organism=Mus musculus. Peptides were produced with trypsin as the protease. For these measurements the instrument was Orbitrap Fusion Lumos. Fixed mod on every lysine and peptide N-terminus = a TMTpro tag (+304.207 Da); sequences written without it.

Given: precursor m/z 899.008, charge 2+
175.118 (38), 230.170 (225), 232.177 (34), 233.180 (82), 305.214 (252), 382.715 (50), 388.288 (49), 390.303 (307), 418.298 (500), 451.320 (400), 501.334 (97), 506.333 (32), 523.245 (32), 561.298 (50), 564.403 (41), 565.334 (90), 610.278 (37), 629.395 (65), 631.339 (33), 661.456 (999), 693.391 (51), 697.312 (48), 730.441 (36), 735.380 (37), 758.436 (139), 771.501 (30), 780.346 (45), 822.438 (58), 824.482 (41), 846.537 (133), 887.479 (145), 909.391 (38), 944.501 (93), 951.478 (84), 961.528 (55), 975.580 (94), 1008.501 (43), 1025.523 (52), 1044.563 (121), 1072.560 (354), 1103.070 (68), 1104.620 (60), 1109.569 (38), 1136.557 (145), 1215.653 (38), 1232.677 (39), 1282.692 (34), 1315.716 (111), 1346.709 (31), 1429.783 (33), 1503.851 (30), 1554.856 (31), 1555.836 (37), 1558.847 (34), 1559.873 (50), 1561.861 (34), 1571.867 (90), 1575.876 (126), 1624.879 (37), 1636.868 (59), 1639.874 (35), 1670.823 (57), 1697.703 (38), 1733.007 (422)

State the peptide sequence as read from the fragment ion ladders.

The uncharged mass of the precursor at m/z 899.008 (2+) is 1796.001 Da.

Series: y; read from: C-terminus; start: water plus a proton (19.018):
y1 451.320: +432.302 = K(+304.21)
y2 564.403: +113.083 = L/I
y3 661.456: +97.053 = P
y5 846.537: +185.081 = possibly A + N, or G + Q (order not shown)
y6 975.580: +129.043 = E
y7 1104.620: +129.040 = E
y8 1232.677: +128.057 = Q
Going from the last y ion to the whole peptide (MH+): 564.33 = possibly L/I + M(+15.99), or P + Y, after taking off the terminal +304.21 (order not shown)

b series, read from the N-terminus, beginning at a proton (1.007):
b1 418.298: +417.291 = L/I with the terminal +304.21
b2 565.334: +147.036 = M(+15.99)
b3 693.391: +128.057 = Q
b4 822.438: +129.047 = E
b5 951.478: +129.040 = E
b6 1008.501: +57.023 = G
b7 1136.557: +128.056 = Q
From the final b ion to the whole peptide (MH+ minus water): 642.44 = an unassigned stretch

The sequence assigned to this spectrum is IM(ox)QEEGQPLK, and its computed mass is 1796.000 Da. The ladders do not distinguish L from I.

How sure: confident, 99%
Ion assignments: y3 = 661.456, b1 = 418.298, y1 = 451.320, b7-CH4SO = 1072.560, a1 = 390.303, whole tag = 305.214, b7 = 1136.557, b5-CH4SO = 887.479, b4-CH4SO = 758.436, y5 = 846.537, y9-CH4SO = 1315.716, b2-CH4SO = 501.334, y6 = 975.580, b6-CH4SO = 944.501, b2 = 565.334, b5 = 951.478, b3-CH4SO = 629.395, y7 = 1104.620, b4 = 822.438, b3 = 693.391, b6 = 1008.501, y2 = 564.403, y8 = 1232.677, y8-NH3 = 1215.653, b9-CH4SO = 1282.692, y4-H2O = 771.501